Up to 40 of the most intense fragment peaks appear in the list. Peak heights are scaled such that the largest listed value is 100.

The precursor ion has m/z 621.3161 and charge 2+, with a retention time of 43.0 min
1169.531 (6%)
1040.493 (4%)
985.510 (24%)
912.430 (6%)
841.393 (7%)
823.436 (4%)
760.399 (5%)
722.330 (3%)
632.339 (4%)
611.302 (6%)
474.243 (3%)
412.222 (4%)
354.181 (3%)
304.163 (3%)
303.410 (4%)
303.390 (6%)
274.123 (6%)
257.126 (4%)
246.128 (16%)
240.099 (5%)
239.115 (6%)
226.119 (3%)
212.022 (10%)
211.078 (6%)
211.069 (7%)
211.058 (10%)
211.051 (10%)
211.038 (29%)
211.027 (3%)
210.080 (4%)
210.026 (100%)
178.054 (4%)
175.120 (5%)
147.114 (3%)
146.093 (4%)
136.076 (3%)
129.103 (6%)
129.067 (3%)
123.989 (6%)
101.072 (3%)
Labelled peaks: {"101.072": "a1+", "175.120": "y1+", "239.115": "b2-H2O+", "240.099": "b2-NH3+", "257.126": "b2+", "354.181": "b3+", "632.339": "y5+", "760.399": "y6+", "985.510": "y8+"}
Interpretation: QQPQQVEQTR
Probability: 99%
Mods: none | Molecular formula: C50H84N18O19 | Theoretical neutral mass: 1240.6160 Da | Explained intensity: 17% | Observed mass: 1240.618 Da

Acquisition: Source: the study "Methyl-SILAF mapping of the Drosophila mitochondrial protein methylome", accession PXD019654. Sample species: Drosophila melanogaster. The proteins underwent trypsin digestion. Fragmentation technique: HCD.